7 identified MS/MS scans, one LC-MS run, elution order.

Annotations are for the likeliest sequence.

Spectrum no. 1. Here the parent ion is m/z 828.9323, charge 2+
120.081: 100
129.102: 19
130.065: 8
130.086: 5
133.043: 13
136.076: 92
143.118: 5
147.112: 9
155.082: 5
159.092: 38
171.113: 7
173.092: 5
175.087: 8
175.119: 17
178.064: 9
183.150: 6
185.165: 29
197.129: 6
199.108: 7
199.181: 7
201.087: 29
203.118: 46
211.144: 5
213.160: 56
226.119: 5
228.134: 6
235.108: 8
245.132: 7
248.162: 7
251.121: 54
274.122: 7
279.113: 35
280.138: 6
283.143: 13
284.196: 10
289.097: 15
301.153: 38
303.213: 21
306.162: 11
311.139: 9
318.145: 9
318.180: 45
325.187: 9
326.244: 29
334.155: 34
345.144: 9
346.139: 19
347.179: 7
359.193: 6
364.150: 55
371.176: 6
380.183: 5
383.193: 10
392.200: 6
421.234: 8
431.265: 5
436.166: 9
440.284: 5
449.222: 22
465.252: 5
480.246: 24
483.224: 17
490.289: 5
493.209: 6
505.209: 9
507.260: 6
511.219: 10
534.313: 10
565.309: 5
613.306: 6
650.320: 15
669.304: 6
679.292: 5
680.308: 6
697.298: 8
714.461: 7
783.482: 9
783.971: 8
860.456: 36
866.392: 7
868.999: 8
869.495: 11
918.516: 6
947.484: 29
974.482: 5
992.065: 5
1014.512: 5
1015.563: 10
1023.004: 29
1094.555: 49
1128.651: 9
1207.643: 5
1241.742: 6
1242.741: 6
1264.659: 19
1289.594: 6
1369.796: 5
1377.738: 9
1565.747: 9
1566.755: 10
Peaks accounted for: y1 +K 147.11; y2 +T 248.16; y4 +LE 490.29; y5 +C(cam) 650.32; y7 +PI 860.46; y8 +S 947.48; y9 +F 1094.56; y10 +I 1207.64; y11 +G 1264.66; y12 +L 1377.74; b2 +FM 279.11; b3 +L 392.20; b4 +G 449.22; y1-H2O 129.10; y1-NH3 130.09; y3-H2O 359.19; a2 251.12; int LGI 284.20; int GIF 318.18; int PIC(cam) 371.18; int LGIF 431.27; int PIC(cam)LE 613.31; imm(F) 120.08; imm(C(cam)) 133.04
Proposed peptides:
* FMLGIFSPIC(cam)LETK with an M+1 precursor [99%]
Intensity explained: 34% | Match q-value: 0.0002 | Neutral mass: 1655.850 Da (M+1 peak)

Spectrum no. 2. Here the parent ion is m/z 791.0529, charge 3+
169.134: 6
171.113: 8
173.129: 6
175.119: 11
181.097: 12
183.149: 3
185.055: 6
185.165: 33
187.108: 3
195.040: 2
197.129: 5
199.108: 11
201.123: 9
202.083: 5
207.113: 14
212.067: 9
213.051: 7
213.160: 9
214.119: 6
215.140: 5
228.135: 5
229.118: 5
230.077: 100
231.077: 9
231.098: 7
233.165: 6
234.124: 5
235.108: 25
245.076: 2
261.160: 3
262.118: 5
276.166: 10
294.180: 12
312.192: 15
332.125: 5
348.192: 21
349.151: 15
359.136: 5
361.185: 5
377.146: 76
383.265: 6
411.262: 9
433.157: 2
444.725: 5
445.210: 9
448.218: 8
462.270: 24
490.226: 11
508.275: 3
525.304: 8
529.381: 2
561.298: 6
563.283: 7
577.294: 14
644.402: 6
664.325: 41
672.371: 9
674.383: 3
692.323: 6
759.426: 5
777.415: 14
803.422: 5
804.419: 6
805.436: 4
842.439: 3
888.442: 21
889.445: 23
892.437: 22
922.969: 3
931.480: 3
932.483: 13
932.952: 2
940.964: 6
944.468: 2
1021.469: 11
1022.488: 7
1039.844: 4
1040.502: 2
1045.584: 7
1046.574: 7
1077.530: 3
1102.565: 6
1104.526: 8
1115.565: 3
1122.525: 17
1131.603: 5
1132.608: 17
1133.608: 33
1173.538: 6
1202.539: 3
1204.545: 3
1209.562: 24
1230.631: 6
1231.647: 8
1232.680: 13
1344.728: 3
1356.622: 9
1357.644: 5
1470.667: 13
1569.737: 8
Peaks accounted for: y1 +R 175.12; y2 +T 276.17; y4 +SV 462.27; y5 +D 577.29; y6 +S 664.33; y7 +I 777.42; y8 +D 892.44; y9 +E 1021.47; y10 +T 1122.53; y11 +S 1209.56; y12 +F 1356.62; y13 +N 1470.67; y14 +V 1569.74; y17++ +PTI 940.96; b2 +DN 230.08; b3 +F 377.15; b4 +I 490.23; y10-H2O 1104.53; b2-H2O 212.07; b2-NH3 213.05; b3-H2O 359.14; a2 202.08; a3 349.15; int PT-CO 171.11; int IS-CO 173.13; int PT-H2O 181.10; int IV-CO 185.17; int SV 187.11; int TI-H2O 197.13; int PT 199.11; int IS 201.12; int FS-CO 207.11; int IV 213.16; int VN 214.12; int TI 215.14; int DI 229.12; int TE 231.10; int FI-CO 233.17; int NF-CO 234.12; int FS 235.11; int ED 245.08; int FI 261.16; int NF 262.12; int IPT-H2O 294.18; int IPT 312.19; int VNF 361.19; int PTIV 411.26; int STED 433.16; int VNFS 448.22; int PTIVN 525.30; int PTIVNF 672.37
Proposed peptides:
* DNFIPTIVNFSTEDISDSVTR with an M+1 precursor [99%]
Intensity explained: 68% | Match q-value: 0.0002 | Neutral mass: 2370.137 Da (M+1 peak)

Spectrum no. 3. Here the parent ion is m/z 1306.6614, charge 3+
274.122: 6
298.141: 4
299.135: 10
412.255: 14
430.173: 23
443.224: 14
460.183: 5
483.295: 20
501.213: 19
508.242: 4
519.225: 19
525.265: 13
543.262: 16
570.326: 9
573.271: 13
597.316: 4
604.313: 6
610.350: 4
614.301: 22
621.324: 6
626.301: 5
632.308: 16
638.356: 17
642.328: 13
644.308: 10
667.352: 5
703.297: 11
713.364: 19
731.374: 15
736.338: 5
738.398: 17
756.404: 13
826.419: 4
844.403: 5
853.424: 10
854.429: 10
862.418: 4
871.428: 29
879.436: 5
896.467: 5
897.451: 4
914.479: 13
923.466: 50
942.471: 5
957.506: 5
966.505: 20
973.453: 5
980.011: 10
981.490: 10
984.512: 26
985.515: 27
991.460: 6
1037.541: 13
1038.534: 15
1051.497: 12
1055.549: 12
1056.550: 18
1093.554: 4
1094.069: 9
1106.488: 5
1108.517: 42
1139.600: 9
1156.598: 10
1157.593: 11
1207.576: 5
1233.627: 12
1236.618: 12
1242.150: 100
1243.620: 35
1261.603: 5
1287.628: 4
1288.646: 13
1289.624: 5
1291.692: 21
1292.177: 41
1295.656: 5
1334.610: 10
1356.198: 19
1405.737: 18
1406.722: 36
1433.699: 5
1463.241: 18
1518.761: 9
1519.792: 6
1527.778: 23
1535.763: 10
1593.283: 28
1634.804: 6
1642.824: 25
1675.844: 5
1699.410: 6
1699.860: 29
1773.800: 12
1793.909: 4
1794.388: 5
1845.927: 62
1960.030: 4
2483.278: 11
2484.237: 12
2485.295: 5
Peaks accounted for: y9 1051.50; y10 +G 1108.52; y11 +K 1236.62; y13 +GL 1406.72; y14 +E 1535.76; y17 +PNV 1845.93; y17++ 923.47; y18++ +L 980.01; y23 2483.28; y23++ 1242.15; y24++ +V 1291.69; y25++ +E 1356.20; y26++ +V 1405.74; y27++ +D 1463.24; y28++ +E 1527.78; y29++ +M 1593.28; y30++ +V 1642.82; b6 519.23; b7 +I 632.31; b8 +V 731.37; b9 +M 862.42; b10 +E 991.46; b11 +D 1106.49; b13 +VE 1334.61; y23-NH3++ 1233.63; b6-H2O 501.21; b7-H2O 614.30; b8-H2O 713.36; b9-H2O 844.40; b10-H2O 973.45; a7 604.31; int C(cam)L 274.12; int PAE 298.14; int PAENL 525.27; int PAENLL 638.36
Proposed peptides:
* ASATGMIVMEDVEVPAENLLPNVEGLKGPFSC(cam)LNSAR with an M+2 precursor [90%]
Intensity explained: 49% | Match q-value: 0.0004 | Neutral mass: 3916.962 Da (M+2 peak)

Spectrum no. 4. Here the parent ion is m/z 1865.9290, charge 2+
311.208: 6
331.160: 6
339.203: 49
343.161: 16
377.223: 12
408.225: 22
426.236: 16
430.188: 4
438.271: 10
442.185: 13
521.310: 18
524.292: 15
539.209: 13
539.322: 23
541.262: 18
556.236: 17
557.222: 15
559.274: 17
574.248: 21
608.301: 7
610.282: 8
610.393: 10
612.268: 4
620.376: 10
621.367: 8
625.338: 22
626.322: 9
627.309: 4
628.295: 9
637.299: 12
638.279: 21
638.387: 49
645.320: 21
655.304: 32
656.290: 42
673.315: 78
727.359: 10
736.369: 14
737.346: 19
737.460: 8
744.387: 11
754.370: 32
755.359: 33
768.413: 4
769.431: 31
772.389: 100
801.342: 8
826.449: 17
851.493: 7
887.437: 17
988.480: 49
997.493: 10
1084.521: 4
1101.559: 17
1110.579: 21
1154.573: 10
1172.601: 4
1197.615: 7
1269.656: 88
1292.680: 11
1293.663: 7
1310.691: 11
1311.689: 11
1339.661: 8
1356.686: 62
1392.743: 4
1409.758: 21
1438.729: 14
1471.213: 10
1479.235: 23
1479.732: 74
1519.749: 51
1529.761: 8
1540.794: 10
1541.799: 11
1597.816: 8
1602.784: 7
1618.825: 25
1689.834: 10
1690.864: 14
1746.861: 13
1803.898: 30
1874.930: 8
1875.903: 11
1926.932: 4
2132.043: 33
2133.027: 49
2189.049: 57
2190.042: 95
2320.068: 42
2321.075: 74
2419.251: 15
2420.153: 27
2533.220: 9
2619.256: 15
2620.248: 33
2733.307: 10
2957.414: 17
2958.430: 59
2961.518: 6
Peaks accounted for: y3 +MVK 377.22; y4 +F 524.29; y5 +T 625.34; y7 +DF 887.44; y8 +T 988.48; y9 +I 1101.56; y10 +A 1172.60; y11 +P 1269.66; y12 +S 1356.69; y13 +Y 1519.75; y14 +V 1618.83; y15 +A 1689.83; y16 +G 1746.86; y17 +G 1803.90; y18 +A 1874.93; y20 +PC(cam) 2132.04; y21 +G 2189.05; y22 +M 2320.07; y25 +SLV 2619.26; y28++ +PQI 1479.24; b3 +NVE 343.16; b4 +S 430.19; b6 +SG 574.25; b7 +V 673.32; b8 +V 772.39; b10 +PQ 997.49; b11 +I 1110.58; b12 +S 1197.62; b13 +L 1310.69; b14 +V 1409.76; b15 +M 1540.79; b16 +G 1597.82; b30 2957.41; y5-NH3 608.30; y9-NH3 1084.52; y10-H2O 1154.57; y12-NH3 1339.66; b6-H2O 556.24; b6-NH3 557.22; b7-H2O 655.30; b7-NH3 656.29; b8-H2O 754.37; b8-NH3 755.36; b13-H2O 1292.68; b13-NH3 1293.66; b14-NH3 1392.74; a7 645.32; a8 744.39; int SSGV 331.16; int PQI 339.20; int PQIS 426.24; int VPQI 438.27; int PQISL 539.32; int PQISLV 638.39; b13 isotope 1311.69; y28++ isotope 1479.73; b15 isotope 1541.80; y21 isotope 2190.04; y22 isotope 2321.08; y25 isotope 2620.25; b30 isotope 2958.43
Proposed peptides:
* NVESSGVVPQISLVMGPC(cam)AGGAVYSPAITDFTFMVK with an M+2 precursor [99%]
Intensity explained: 77% | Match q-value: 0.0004 | Neutral mass: 3729.843 Da (M+2 peak)

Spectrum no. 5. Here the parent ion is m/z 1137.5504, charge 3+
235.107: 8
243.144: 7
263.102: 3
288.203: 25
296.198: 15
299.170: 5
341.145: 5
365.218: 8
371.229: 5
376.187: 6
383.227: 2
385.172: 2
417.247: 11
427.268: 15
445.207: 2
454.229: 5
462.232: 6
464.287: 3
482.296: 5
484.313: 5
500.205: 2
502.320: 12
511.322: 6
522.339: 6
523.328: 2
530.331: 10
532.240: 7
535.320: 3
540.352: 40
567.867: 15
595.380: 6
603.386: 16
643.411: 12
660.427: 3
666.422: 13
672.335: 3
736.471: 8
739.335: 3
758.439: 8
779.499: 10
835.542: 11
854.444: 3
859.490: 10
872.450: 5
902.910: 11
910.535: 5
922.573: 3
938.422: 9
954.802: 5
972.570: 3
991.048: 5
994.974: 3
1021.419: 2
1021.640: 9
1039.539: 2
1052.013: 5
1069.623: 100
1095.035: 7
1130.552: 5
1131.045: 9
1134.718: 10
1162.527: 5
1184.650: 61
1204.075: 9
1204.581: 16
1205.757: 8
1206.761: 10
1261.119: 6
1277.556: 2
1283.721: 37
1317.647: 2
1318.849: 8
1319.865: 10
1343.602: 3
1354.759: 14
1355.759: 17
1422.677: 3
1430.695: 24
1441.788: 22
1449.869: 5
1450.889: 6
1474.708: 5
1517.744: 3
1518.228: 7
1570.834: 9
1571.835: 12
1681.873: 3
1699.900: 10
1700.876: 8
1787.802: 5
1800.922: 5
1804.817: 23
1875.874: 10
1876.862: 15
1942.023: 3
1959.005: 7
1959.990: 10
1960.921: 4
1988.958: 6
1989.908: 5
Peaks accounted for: y3 +WEK 462.23; y5 +NY 739.34; y8 +FFE 1162.53; y9 +D 1277.56; y14 1804.82; y14++ 902.91; y15 +A 1875.87; y15++ 938.42; y16 +I 1988.96; y16++ 994.97; y18++ +SL 1095.04; y19++ +A 1130.55; y20++ +F 1204.08; y22++ +NL 1317.65; y24++ +PE 1430.70; y26++ +SS 1517.74; b3 +LDF 376.19; b26++ 1474.71; y14-NH3 1787.80; b4-H2O 445.21; b5-H2O 532.24; y19++ isotope 1131.05; y20++ isotope 1204.58; y15 isotope 1876.86
Proposed peptides:
* LDFSSPENLFASLIAPTSNKDFFENYWEK with an M+1 precursor [90%]
Intensity explained: 20% | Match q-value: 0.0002 | Neutral mass: 3409.629 Da (M+1 peak)

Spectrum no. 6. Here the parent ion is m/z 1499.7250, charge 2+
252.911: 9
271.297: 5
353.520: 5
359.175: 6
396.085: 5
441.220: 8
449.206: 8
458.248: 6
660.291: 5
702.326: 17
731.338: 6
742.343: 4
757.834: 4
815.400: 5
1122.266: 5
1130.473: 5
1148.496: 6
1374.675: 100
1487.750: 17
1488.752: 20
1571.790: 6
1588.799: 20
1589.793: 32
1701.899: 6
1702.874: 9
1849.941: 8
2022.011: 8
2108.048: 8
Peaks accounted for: y6 702.33; y7 +L 815.40; y12 1374.68; y13 +I 1487.75; y14 +T 1588.80; y15 +L 1701.90; b3 +QMV 359.18; b4 +V 458.25; b6 +SD 660.29; b10 1148.50; y14-NH3 1571.79; b4-NH3 441.22; b7-NH3 742.34; b10-H2O 1130.47; y13 isotope 1488.75; y14 isotope 1589.79
Proposed peptides:
* QMVVSDVMEEFLTIPAYEVLC(cam)NPSPK with an M+2 precursor [90%]
Intensity explained: 77% | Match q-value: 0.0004 | Neutral mass: 2997.435 Da (M+2 peak)

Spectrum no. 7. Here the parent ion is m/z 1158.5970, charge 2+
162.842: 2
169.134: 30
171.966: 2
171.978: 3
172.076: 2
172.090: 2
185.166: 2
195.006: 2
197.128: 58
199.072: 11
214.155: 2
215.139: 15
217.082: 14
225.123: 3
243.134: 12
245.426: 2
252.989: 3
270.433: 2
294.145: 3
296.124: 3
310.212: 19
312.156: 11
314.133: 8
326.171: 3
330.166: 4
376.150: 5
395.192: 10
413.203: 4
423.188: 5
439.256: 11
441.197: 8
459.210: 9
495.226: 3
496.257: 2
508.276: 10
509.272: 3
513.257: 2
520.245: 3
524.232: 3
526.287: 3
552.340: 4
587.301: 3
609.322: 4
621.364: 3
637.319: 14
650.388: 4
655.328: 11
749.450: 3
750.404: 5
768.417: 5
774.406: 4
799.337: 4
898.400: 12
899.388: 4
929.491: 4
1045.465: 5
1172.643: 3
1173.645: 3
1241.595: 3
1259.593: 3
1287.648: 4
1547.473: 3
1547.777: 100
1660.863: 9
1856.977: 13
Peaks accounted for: y6 650.39; y7 +V 749.45; y10 +FFE 1172.64; y11 +D 1287.65; y13 +PY 1547.78; y13++ 774.41; y14 +I 1660.86; y16 +PV 1856.98; b2 +EL 243.13; b3 +S 330.17; b4 +E 459.21; b6 +PV 655.33; b7 +I 768.42; b2-H2O 225.12; b3-H2O 312.16; b4-H2O 441.20; b6-H2O 637.32; b7-H2O 750.40; a2 215.14; int PV-CO 169.13; int PV 197.13; int SE-H2O 199.07; int SE 217.08; int SEP-H2O 296.12; int PVI 310.21; int SEP 314.13; int EPV 326.17; int PYD 376.15; int SEPV 413.20; int EPVI 439.26; y10 isotope 1173.65
Proposed peptides:
* ELSEPVIPYDFFEVFLTAAK with an M+1 precursor [90%]
Intensity explained: 77% | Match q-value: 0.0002 | Neutral mass: 2315.179 Da (M+1 peak)

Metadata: The material is from Nematostella vectensis. The protease used was trypsin. Instrument = Q Exactive; fragmentation = HCD.